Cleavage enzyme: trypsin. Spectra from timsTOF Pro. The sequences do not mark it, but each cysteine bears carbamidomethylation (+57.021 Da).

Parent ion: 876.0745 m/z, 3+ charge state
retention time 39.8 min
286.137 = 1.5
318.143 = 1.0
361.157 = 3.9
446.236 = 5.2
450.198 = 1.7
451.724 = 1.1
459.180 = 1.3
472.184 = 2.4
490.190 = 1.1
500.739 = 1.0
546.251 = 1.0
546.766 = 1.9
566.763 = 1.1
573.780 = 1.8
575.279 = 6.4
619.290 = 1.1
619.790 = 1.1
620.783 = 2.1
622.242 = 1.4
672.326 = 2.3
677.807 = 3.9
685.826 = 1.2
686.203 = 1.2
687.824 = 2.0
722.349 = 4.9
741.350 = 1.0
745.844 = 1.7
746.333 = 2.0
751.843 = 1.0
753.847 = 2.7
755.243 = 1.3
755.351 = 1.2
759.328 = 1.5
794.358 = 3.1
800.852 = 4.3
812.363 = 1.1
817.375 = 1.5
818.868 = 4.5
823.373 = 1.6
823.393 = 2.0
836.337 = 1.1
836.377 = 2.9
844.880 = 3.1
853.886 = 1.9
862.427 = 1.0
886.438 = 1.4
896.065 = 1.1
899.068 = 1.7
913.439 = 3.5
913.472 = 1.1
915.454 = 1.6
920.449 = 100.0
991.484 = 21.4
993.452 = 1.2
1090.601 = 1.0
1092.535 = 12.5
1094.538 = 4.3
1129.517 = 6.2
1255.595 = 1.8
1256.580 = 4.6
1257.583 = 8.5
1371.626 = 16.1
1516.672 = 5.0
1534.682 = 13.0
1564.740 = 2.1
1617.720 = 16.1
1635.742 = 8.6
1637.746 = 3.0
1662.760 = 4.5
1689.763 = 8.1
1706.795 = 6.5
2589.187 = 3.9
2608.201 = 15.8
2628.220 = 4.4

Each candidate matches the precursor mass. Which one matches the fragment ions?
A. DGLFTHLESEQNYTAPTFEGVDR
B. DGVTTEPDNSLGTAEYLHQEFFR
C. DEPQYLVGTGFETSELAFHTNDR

Best fit: A
Count the b and y ions that match: 18 for A, 1 for B and 2 for C.

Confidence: 0.99
Peaks accounted for:
- 286.14: b(3)
- 446.24: y(4)
- 450.20: int. NYTA
- 451.72: y(8)-H2O++
- 500.74: b(9)++
- 546.77: y(10)++
- 575.28: y(5)
- 619.29: y(11)-H2O++
- 619.79: y(11)-NH3++
- 620.78: b(11)-NH3++
- 677.81: b(12)-NH3++
- 722.35: y(6)
- 759.33: b(13)-NH3++
- 823.39: y(7)
- 844.88: b(15)-H2O++
- 853.89: b(15)++
- 913.44: b(8)
- 920.45: y(8)
- 991.48: y(9)
- 1092.54: y(10)
- 1129.52: b(10)
- 1255.60: y(11)
- 1257.58: b(11)
- 1371.63: b(12)
- 1516.67: b(13)-H2O
- 1534.68: b(13)
- 1617.72: b(14)-H2O
- 1635.74: b(14)